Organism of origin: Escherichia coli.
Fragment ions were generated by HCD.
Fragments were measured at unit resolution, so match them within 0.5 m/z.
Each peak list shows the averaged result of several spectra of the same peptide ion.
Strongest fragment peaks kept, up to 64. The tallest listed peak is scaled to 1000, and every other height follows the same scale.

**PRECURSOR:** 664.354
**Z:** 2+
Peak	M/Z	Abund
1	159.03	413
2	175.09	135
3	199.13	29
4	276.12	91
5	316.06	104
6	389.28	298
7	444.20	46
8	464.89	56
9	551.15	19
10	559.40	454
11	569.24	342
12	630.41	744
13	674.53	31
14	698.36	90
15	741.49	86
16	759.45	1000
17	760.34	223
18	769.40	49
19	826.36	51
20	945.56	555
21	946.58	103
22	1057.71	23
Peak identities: 175.09 = y1, 276.12 = y2, 389.28 = y3, 559.40 = y5, 630.41 = y6, 316.06 = y6++, 759.45 = y7, 945.56 = y8, 569.24 = b5, 698.36 = b6, 769.40 = b7, 826.36 = b8, 741.49 = y7-H2O, 551.15 = b5-H2O, 159.03 = W immonium, 760.34 = y7 13C, 946.58 = y8 13C
Peptide candidates:
* Q(pyro)LSAWEAGILTR (prob. 99%)
Formula: C60H94N16O18; Theoretical neutral mass: 1326.6932 Da; Share of listed intensity explained: 96%; From protein: Uncharacterized protein YghW (yghW, P64574); Position in protein: 51-62; Organism: Escherichia coli